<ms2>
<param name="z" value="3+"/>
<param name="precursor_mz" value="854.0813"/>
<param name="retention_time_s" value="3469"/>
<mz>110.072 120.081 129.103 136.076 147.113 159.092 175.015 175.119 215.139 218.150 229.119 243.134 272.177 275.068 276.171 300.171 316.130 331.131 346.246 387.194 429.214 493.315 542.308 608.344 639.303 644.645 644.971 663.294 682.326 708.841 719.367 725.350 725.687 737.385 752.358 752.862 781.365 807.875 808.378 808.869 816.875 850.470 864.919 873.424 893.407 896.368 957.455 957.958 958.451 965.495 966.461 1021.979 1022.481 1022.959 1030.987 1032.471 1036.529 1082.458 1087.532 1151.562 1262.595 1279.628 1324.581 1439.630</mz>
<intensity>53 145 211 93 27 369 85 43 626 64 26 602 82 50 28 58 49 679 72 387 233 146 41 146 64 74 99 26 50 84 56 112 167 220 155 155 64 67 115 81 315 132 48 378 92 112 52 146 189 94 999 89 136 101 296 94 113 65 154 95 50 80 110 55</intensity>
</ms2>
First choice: EEKIEWLESHQDADIEDFKAK
Confidence in the match: confident, 99%
PTMs: none | Precursor mass error: +3.6 ppm | Bonds covered: 18 of 20 | Source protein: Endoplasmic reticulum chaperone BiP (HSPA5, P11021) | Residues: 599-619 | Taxon: Homo sapiens | Neutral mass: 2559.222 Da | Residues the ladder does not order: E1-K3
Identified fragments: 966.461 = y16^2, 215.139 = internal IE-CO, 243.134 = internal IE, 387.194 = b3, 873.424 = y15^2, 159.092 = imm. W, 816.875 = y14^2, 1030.987 = y17^2, 429.214 = internal IEW, 737.385 = y6, 129.103 = y1-H2O, 958.451 = y16-NH3^2 iso1, 725.687 = y18^3 iso1, 752.862 = y13^2 iso1, 752.358 = y13^2, 1087.532 = y18^2, 608.344 = y5, 957.958 = y16-NH3^2, 493.315 = y4, 120.081 = imm. F, 1022.481 = y17-NH3^2, 850.470 = y7, 808.378 = y14-NH3^2, 1036.529 = y9, 725.350 = y18^3, 1151.562 = y10, 965.495 = y8, 1021.979 = y17-H2O^2, 708.841 = y12^2, 272.177 = internal WL-CO, 1279.628 = y11, 346.246 = y3, 807.875 = y14-H2O^2, 218.150 = y2, 300.171 = internal WL, 719.367 = y6-H2O, 110.072 = imm. H, 957.455 = y16-H2O^2, 1262.595 = y11-NH3, 316.130 = internal EW, 864.919 = y15-NH3^2, 276.171 = internal FK, 147.113 = y1, 229.119 = internal DI

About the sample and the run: Origin (species): Homo sapiens. Fragmentation type: HCD.